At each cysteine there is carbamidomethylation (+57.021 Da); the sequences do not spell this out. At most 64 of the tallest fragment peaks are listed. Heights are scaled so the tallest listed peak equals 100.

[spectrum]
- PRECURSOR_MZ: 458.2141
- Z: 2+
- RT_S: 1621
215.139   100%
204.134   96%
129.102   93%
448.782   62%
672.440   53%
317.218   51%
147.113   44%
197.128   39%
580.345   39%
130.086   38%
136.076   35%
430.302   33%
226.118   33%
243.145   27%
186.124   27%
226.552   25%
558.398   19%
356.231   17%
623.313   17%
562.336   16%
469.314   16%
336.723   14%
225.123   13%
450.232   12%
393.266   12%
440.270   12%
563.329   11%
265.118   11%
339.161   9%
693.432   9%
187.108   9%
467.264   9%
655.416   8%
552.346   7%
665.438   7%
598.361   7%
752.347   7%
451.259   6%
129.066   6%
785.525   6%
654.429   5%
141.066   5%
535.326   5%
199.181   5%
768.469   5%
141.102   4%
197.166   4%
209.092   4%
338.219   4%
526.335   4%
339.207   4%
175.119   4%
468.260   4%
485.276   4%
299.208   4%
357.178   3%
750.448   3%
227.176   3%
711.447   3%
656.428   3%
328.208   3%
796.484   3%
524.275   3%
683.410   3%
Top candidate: YEGDIYR, probability 90%
Matched intensity: 7% | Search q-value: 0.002
Ions assigned: 175.119 y1; 451.259 y3; 623.313 y5; 752.347 y6; 265.118 a2; 136.076 imm. Y
Probable co-eluting peptide: ELNKILGK/2 at m/z 457.79, with 147.113 y1; 204.134 y2; 317.218 y3; 357.178 b3; 430.302 y4; 485.276 b4; 558.398 y5; 672.440 y6; 785.525 y7

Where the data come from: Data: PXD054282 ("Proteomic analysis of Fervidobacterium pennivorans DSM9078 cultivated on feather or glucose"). Species of origin: Fervidobacterium pennivorans DSM 9078. Recorded for this sample: strain: DSM 9078; genome: CP003260. Digest: trypsin. Acquired on Orbitrap Exploris 480.